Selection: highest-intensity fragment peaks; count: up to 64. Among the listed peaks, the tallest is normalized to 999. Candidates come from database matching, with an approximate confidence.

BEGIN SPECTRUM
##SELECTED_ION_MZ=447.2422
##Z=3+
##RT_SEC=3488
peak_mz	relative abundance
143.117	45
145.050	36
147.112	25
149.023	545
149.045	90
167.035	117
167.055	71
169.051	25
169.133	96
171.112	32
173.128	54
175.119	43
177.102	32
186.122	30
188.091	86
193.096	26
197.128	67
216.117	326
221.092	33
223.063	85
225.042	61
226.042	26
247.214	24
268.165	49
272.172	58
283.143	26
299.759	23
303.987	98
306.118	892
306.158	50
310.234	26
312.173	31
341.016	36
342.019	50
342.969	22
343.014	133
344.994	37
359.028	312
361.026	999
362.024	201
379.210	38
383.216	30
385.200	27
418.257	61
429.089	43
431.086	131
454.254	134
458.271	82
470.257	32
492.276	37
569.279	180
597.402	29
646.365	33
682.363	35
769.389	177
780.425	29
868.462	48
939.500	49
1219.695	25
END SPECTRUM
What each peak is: 175.12 = y1; 312.17 = y2; 383.22 = y3; 454.25 = y4; 569.28 = y5; 682.36 = y6; 769.39 = y7; 385.20 = y7(2+); 868.46 = y8; 939.50 = y9; 470.26 = y9(2+); 379.21 = y11(3+); 177.10 = a2
Peptide: FGPVAVSIDAAHR, 0.90
Formula: C60H94N18O17 | Calculated mass: 1338.7044 Da | Precursor error: +0.3 ppm | Matched intensity: 14% | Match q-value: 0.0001 | Source protein: Uncharacterized protein LOC550326 precursor (wu:fi12h07, F1R9W6) | Species: Danio rerio | Neutral mass: 1338.705 Da

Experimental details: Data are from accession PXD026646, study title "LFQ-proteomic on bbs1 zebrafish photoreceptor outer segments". The sample was taken from Danio rerio. Sample details: material: photoreceptor outer segments (retina); genotype: bbs1 knockout; time: adult, 5 months; extract: sucrose gradient enriched outer segments. The proteins underwent trypsin digestion. Fragmentation: HCD; instrument: Q Exactive HF.